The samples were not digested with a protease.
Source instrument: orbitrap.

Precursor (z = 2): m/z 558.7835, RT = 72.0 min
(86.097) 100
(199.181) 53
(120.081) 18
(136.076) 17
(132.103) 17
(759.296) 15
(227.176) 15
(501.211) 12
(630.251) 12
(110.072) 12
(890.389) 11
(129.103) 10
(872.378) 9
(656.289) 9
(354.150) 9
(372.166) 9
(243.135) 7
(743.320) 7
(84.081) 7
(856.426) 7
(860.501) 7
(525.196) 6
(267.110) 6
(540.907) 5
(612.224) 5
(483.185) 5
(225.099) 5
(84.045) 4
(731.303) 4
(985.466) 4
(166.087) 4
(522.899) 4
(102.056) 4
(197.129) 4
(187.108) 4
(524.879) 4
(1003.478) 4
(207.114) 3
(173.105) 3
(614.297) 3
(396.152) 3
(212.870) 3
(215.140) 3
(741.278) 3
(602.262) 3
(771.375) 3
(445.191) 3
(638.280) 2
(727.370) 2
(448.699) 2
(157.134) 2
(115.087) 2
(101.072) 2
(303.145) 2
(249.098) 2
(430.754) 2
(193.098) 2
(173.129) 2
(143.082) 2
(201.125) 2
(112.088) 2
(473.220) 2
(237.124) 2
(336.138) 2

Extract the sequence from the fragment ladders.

The 2+ precursor ion, m/z 558.7835, has neutral mass 1115.552 Da.

y ions in order from the C-terminus, measured from water plus a proton (19.018):
y1 132.103: +113.085 = L/I
y 656.289: +524.186 = an unassigned stretch
y 743.320: +87.031 = S
y 890.389: +147.069 = F
y 1003.478: +113.089 = L/I
Gap from the last y ion to MH+: 113.08 = L/I

b ladder, starting at 1.007 for a proton, read from the N-terminus:
b2 227.176: +226.169 = possibly L/I + L/I
b 727.370: +500.194 = an unassigned stretch
b 856.426: +129.056 = E
b 985.466: +129.040 = E
From the final b ion to the full peptide (MH+, water subtracted): 113.08 = L/I

Joining the ladders at b 727.370 and y 656.289: 266.09 = perhaps C + Y, or E + H (order unknown)

So far the sequence reads LLFS<266.09>EEL, with masses in place of the unread parts. Read L as L or I.

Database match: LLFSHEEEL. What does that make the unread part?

HE accounts for the 266.09 gap (calc. 266.102).
Whole peptide: calculated 1115.550 Da, measured 1115.552.

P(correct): 99%
Assignments: 84.045 = imm E-H2O, 86.097 = imm L/I, 102.056 = imm E, 110.072 = imm H, 120.081 = imm F, 132.103 = y1, 199.181 = a2, 225.099 = internal SH, 227.176 = b2, 243.135 = y2-H2O, 249.098 = internal HE-H2O, 267.110 = internal HE, 372.166 = y6²⁺, 396.152 = internal HEE, 483.185 = internal SHEE, 501.211 = internal FSHE, 525.196 = internal HEEE, 638.280 = y5-H2O, 656.289 = y5, 727.370 = b6, 743.320 = y6, 856.426 = b7, 872.378 = y7-H2O, 890.389 = y7, 985.466 = b8, 1003.478 = y8